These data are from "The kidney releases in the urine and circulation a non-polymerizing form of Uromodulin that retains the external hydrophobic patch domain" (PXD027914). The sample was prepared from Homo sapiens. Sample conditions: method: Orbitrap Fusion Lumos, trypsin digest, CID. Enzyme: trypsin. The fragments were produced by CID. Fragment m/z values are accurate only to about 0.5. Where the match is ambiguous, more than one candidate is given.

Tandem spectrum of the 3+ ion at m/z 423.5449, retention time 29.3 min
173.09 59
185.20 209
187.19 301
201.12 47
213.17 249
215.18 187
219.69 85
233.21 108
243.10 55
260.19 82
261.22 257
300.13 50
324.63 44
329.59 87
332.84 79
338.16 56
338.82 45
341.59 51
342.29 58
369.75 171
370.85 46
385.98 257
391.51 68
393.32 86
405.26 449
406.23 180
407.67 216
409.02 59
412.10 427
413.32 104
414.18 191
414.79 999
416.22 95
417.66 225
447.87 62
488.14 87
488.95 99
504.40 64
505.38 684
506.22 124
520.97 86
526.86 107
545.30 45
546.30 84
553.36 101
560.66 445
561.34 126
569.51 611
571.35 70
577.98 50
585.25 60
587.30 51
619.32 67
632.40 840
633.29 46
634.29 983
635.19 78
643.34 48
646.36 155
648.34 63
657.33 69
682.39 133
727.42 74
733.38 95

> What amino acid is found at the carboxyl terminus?
K, lysine.

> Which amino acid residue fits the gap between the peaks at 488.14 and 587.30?
Subtraction gives 99.16, which matches the residue mass of valine (V) (99.07).

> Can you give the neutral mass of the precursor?
That works out to 1267.613 Da: (m/z − 1.00728) × 3.

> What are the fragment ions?
219.69 is y3^2+ +YKK, 553.36 is y4 +D, 682.39 is y5 +E, 341.59 is y5^2+, 447.87 is y7^2+ +LV, 505.38 is y8^2+ +D, 569.51 is y9^2+ +Q, 260.19 is b2 +MQ, 488.14 is b4 +DL, 587.30 is b5 +V, 416.22 is b7^2+ +ED, 243.10 is b2-NH3, 488.95 is b8-H2O^2+, 417.66 is precursor-H2O^3+

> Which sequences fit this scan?
1) MQDLVEDYKK, confident

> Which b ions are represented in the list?
b2, b4, b5 and b7.

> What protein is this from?
Keratin, type II cytoskeletal 72 (KRT72, Q14CN4), residues 204 to 213; number of other genes with the same peptide: 1.

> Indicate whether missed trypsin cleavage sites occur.
Yes: after K9 (1 in all).

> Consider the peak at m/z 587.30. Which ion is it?
m/z 587.30 is assigned as b5, that is, the first 5 residues (MQDLV), charge 1+.